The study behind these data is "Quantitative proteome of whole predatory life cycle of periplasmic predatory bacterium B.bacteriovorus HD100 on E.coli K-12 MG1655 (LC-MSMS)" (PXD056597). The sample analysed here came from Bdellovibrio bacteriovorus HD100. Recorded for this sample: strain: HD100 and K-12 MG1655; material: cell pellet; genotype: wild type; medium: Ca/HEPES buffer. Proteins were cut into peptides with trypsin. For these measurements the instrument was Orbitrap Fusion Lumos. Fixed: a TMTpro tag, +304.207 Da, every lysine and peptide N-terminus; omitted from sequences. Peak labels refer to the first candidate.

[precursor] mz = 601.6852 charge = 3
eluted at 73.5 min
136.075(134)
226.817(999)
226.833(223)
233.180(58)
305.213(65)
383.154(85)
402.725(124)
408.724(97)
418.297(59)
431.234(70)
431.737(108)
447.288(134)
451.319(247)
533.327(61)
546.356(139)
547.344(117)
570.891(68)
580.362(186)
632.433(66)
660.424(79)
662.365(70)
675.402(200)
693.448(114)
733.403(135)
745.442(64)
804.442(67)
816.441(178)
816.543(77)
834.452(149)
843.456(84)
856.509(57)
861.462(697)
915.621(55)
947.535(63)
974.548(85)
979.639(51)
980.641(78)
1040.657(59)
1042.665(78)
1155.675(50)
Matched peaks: 451.319 y(1) | 580.362 y(2) | 816.441 b(5)-H2O | 834.452 b(5) | 733.403 b(4) | 136.075 Y immonium | 693.448 y(3) | 662.365 b(3) | 305.213 cleaved tag | 947.535 b(6) | 533.327 b(2) | 856.509 y(4)
Proposed sequence: VEEATIYLEK
Estimated probability: 99%
Modified residues: only the fixed ones | Formula: C70[13C]14H137N13[15N]4O25 | Precursor mass error: +0.8 ppm | Explained intensity: 26% | Cleavages seen: 8 of 9 | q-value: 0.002 | Protein: Tetratricopeptide repeat protein (Bd1474, Q6MMZ5) | Organism: Bdellovibrio bacteriovorus | Observed mass: 1802.034 Da | Order not shown by the fragments: V1-E2